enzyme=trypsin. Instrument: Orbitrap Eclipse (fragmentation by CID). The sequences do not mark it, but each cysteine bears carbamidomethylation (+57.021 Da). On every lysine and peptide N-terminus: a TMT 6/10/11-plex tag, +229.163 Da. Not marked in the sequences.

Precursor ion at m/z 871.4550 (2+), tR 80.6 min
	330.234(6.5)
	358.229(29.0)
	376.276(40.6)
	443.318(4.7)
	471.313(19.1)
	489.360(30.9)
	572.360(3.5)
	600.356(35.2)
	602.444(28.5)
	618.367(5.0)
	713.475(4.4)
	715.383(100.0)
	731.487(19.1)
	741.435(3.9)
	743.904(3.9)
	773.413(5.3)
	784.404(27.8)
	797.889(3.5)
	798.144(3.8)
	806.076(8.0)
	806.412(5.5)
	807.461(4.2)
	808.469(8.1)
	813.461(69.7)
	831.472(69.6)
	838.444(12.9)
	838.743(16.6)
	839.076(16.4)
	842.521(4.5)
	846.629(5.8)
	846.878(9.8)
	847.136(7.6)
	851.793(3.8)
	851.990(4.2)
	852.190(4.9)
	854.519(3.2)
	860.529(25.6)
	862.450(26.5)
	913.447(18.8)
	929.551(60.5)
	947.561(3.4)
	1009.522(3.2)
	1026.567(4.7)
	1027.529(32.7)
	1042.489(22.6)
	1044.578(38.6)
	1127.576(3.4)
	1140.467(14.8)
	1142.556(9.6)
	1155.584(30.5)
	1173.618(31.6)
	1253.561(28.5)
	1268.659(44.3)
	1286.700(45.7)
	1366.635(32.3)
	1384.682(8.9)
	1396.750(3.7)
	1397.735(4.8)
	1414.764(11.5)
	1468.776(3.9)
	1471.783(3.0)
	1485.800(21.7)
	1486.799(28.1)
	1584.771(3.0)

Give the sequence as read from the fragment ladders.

The precursor m/z of 871.4550 at charge 2+ translates to a neutral mass of 1740.895 Da.

Series: y; read from: C-terminus; start: water plus a proton (19.018):
y1 376.276: +357.258 = K(+229.16)
y2 489.360: +113.084 = L/I
y3 602.444: +113.084 = L/I
y4 731.487: +129.043 = E
y5 860.529: +129.042 = E
y6 1027.529: +167.000 = S(+79.97)
y7 1142.556: +115.027 = D
y9 1384.682: +242.126 = a mass that would fit E + L/I
Between the last y ion and the whole peptide (MH+): 357.22 = Q with the terminal +229.16

The b series goes from the N-terminus, and its starting value is a proton (1.007):
b1 358.229: +357.222 = Q with the terminal +229.16
b2 471.313: +113.084 = L/I
b3 600.356: +129.043 = E
b4 715.383: +115.027 = D
b? 1140.467: +425.084 = residues not identified by this step
b? 1253.561: +113.094 = L/I
b? 1366.635: +113.074 = L/I
Going from the last b ion to the whole peptide (MH+ minus water): 357.26 = K(+229.16)

The peptide assignment is QIEDS[Phospho]EEIIK, for which the calculated mass is 1740.895 Da. Note that the steps do not separate L from I.

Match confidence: 99%
Peak annotations: 330.234 is a1 | 358.229 is b1 | 376.276 is y1 | 443.318 is a2 | 471.313 is b2 | 489.360 is y2 | 572.360 is a3 | 600.356 is b3 | 602.444 is y3 | 713.475 is y4-18 | 715.383 is b4 | 731.487 is y4 | 784.404 is b5-98 | 842.521 is y5-18 | 860.529 is y5 | 862.450 is prec-18^2 | 913.447 is b6-98 | 929.551 is y6-98 | 1009.522 is y6-18 | 1027.529 is y6 | 1042.489 is b7-98 | 1044.578 is y7-98 | 1140.467 is b7 | 1142.556 is y7 | 1155.584 is b8-98 | 1173.618 is y8-98 | 1253.561 is b8 | 1268.659 is b9-98 | 1286.700 is y9-98 | 1366.635 is b9 | 1384.682 is y9